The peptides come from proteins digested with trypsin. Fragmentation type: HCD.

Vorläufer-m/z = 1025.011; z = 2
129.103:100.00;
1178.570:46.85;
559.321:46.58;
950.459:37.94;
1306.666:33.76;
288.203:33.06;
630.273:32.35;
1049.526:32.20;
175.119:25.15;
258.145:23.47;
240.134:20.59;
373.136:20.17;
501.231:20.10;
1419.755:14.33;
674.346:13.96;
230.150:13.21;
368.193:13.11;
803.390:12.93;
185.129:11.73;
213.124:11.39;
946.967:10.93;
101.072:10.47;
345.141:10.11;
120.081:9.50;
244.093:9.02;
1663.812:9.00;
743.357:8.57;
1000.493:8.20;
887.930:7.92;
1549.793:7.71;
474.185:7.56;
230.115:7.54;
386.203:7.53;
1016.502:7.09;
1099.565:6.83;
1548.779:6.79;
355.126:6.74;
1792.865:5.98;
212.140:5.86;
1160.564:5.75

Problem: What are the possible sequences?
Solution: [Carbamidomethyl]-VTQDELKEVFEDAAEIR - 90%

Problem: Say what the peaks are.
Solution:
101.072 immonium Q
120.081 immonium F
129.103 a1
175.119 y1
230.115 int. TQ
230.150 a2
240.134 b2-H2O
244.093 int. QD
258.145 b2
288.203 y2
345.141 int. TQD
355.126 int. QDE-H2O
368.193 b3-H2O
373.136 int. QDE
386.203 b3
474.185 int. TQDE
501.231 b4
559.321 y5
630.273 b5
674.346 y6
743.357 b6
803.390 y7
887.930 y15-NH3^2
946.967 y16^2
950.459 y8
1000.493 b8
1016.502 precursor-NH3^2
1049.526 y9
1099.565 b9
1160.564 y10-H2O
1178.570 y10
1306.666 y11
1419.755 y12
1548.779 y13
1549.793 y13 isotope
1663.812 y14